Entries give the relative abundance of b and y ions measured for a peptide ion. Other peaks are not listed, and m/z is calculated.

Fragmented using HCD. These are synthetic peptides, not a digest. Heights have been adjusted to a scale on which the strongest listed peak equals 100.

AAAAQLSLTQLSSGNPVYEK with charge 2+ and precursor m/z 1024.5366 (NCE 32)
[143.081] 31 b2
[147.113] 15 y1
[214.119] 67 b3
[276.155] 17 y2
[285.156] 44 b4
[413.214] 37 b5
[439.219] 58 y3
[526.298] 34 b6
[538.287] 5 y4
[613.330] 15 b7
[635.340] 100 y5
[726.414] 6 b8
[749.383] 12 y6
[806.404] 21 y7
[827.462] 5 b9
[893.436] 23 y8
[955.521] 4 b10
[980.468] 52 y9
[1093.552] 26 y10
[1221.611] 14 y11
[1299.690] 2 b14
[1322.659] 27 y12
[1435.743] 9 y13
[1522.775] 15 y14
[1635.859] 4 y15

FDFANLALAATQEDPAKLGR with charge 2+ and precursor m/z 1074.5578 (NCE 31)
[175.119] 4 y1
[232.140] 12 y2
[263.103] 8 b2
[345.224] 12 y3
[410.171] 11 b3
[473.319] 3 y4
[481.208] 5 b4
[593.315] 1 y11²⁺
[595.251] 10 b5
[628.833] 2 y12²⁺
[641.409] 100 y6
[685.375] 3 y13²⁺
[708.335] 17 b6
[720.894] 2 y14²⁺
[756.436] 11 y7
[777.436] 3 y15²⁺
[779.372] 12 b7
[834.457] 4 y16²⁺
[869.976] 3 y17²⁺
[885.479] 10 y8
[892.456] 6 b8
[943.510] 6 y18²⁺
[963.493] 6 b9
[1013.537] 12 y9
[1034.531] 3 b10
[1114.585] 29 y10
[1135.578] 1 b11
[1185.622] 45 y11
[1256.659] 56 y12
[1369.743] 40 y13
[1440.781] 40 y14
[1553.865] 9 y15
[1667.907] 6 y16
[1738.945] 2 y17
[1916.975] 1 b18

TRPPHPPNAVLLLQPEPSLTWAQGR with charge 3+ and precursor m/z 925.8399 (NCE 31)
[175.119] 2 y1
[232.140] 3 y2
[258.156] 6 b2
[360.199] 3 y3
[431.236] 4 y4
[449.238] 4 b8²⁺
[484.757] 27 b9²⁺
[508.270] 12 y9²⁺
[534.291] 62 b10²⁺
[589.320] 39 b5
[590.833] 89 b11²⁺
[617.315] 7 y5
[621.317] 4 y11²⁺
[647.375] 49 b12²⁺
[686.373] 2 b6
[703.917] 15 b13²⁺
[718.363] 10 y6
[767.946] 14 b14²⁺
[816.473] 1 b15²⁺
[831.447] 5 y7
[880.994] 1 b16²⁺
[897.469] 1 b8
[918.479] 3 y8
[968.506] 2 b9
[1015.532] 49 y9
[1067.574] 7 b10
[1094.100] 1 y20²⁺
[1144.575] 6 y10
[1180.659] 9 b11
[1241.627] 100 y11
[1293.743] 9 b12
[1369.686] 12 y12
[1406.827] 10 b13
[1482.770] 7 y13
[1534.885] 12 b14
[1595.854] 3 y14
[1708.938] 1 y15

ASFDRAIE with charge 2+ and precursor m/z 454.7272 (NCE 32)
[148.060] 48 y1
[159.076] 26 b2
[261.145] 5 y2
[289.140] 2 b5²⁺
[324.659] 2 b6²⁺
[332.182] 4 y3
[375.693] 2 y6²⁺
[419.209] 6 y7²⁺
[488.283] 20 y4
[577.273] 26 b5
[603.310] 69 y5
[648.310] 31 b6
[750.378] 100 y6
[761.394] 14 b7
[837.410] 42 y7

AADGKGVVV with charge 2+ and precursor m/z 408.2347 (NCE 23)
[118.086] 28 y1
[143.081] 40 b2
[217.155] 8 y2
[258.108] 1 b3
[337.198] 1 y7²⁺
[349.695] 3 b8²⁺
[372.716] 9 y8²⁺
[443.225] 1 b5
[500.246] 1 b6
[501.340] 1 y5
[558.361] 5 y6
[599.315] 27 b7
[673.388] 100 y7
[698.383] 41 b8
[744.425] 16 y8

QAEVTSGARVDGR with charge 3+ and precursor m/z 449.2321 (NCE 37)
[175.119] 28 y1
[200.103] 6 b2
[232.140] 100 y2
[347.167] 11 y3
[365.701] 10 y7²⁺
[409.217] 35 y8²⁺
[446.236] 11 y4
[450.730] 6 b9²⁺
[459.741] 68 y9²⁺
[500.265] 7 b10²⁺
[509.275] 31 y10²⁺
[573.797] 36 y11²⁺
[586.289] 15 b12²⁺
[609.315] 10 y12²⁺

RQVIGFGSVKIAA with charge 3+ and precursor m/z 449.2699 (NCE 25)
[161.092] 8 y2
[249.163] 3 b4²⁺
[251.173] 3 y5²⁺
[274.176] 2 y3
[277.674] 5 b5²⁺
[285.167] 8 b2
[294.689] 5 y6²⁺
[323.200] 3 y7²⁺
[351.208] 1 b6²⁺
[379.719] 1 b7²⁺
[384.235] 50 b3
[396.734] 6 y8²⁺
[402.271] 16 y4
[423.235] 1 b8²⁺
[497.319] 27 b4
[501.340] 16 y5
[536.817] 1 b10²⁺
[554.341] 100 b5
[588.372] 13 y6
[593.359] 13 b11²⁺
[628.877] 8 b12²⁺
[645.393] 40 y7
[701.409] 19 b6
[758.431] 9 b7
[792.461] 3 y8
[845.463] 3 b8
[849.483] 12 y9
[944.531] 7 b9
[1072.626] 1 b10

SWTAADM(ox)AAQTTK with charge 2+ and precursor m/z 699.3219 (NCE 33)
[147.113] 41 y1
[248.160] 17 y2
[274.119] 100 b2
[349.208] 31 y3
[375.166] 19 b3
[383.692] 5 y7²⁺
[441.205] 8 y8²⁺
[476.724] 5 y9²⁺
[477.267] 26 y4
[512.242] 63 y10²⁺
[548.304] 32 y5
[619.341] 34 y6
[766.376] 21 y7
[881.403] 30 y8
[952.440] 42 y9
[1023.478] 30 y10
[1124.525] 30 y11

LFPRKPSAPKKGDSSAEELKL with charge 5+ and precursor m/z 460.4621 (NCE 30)
[132.102] 26 y1
[187.144] 4 y3²⁺
[260.197] 100 y2
[261.160] 47 b2
[316.187] 2 y5²⁺
[373.281] 56 y3
[474.945] 5 b13³⁺
[502.324] 65 y4
[503.956] 11 b14³⁺
[532.967] 37 b15³⁺
[556.646] 57 b16³⁺
[561.843] 5 b10²⁺
[599.660] 19 b17³⁺
[631.366] 41 y5
[642.409] 4 b5
[642.674] 5 b18³⁺
[702.403] 10 y6
[711.914] 5 b13²⁺
[755.430] 8 b14²⁺
[834.465] 11 b16²⁺
[897.531] 7 b8

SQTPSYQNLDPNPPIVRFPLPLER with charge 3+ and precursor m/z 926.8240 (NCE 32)
[175.119] 4 y1
[216.098] 12 b2
[317.146] 3 b3
[514.298] 2 y4
[717.435] 11 y12²⁺
[724.435] 2 y6
[774.456] 2 y13²⁺
[822.983] 100 y14²⁺
[871.504] 2 y7
[880.496] 8 y15²⁺
[937.038] 4 y16²⁺
[994.060] 10 y17²⁺
[1058.089] 6 y18²⁺
[1139.621] 3 y19²⁺
[1183.137] 3 y20²⁺
[1231.663] 10 y21²⁺
[1282.187] 2 y22²⁺